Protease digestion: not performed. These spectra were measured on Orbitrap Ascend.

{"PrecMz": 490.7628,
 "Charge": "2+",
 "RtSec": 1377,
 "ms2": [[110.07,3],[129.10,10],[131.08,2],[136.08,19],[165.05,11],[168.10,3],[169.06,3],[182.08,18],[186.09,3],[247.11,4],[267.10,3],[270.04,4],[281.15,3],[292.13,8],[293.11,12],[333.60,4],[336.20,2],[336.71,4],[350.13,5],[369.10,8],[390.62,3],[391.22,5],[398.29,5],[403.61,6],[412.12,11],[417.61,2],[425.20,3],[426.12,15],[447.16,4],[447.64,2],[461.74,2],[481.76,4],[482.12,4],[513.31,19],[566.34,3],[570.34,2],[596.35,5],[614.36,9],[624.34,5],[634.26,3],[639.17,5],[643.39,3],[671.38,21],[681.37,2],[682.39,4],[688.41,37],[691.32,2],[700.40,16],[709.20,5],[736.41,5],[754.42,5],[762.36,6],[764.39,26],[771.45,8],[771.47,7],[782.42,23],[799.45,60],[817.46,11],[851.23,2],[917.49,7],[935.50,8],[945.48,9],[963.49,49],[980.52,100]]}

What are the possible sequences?
RKLDTGQY
Probability correct: 99%

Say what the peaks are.
980.52 = parent | 799.45 = b7 | 782.42 = b7-NH3 | 671.38 = b6 | 513.31 = b4 | 136.08 = imm. Y | 182.08 = y1 | 293.11 = y2-NH3 | 614.36 = b5 | 771.45 = a7 | 292.13 = y2-H2O | 596.35 = b5-H2O | 350.13 = y3-NH3 | 391.22 = b7-H2O^2 | 398.29 = b3 | 481.76 = parent-H2O^2 | 643.39 = a6 | 336.20 = b6^2

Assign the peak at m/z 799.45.
Ion b7 is the peak at m/z 799.45: the first 7 residues (RKLDTGQ), charge 1+.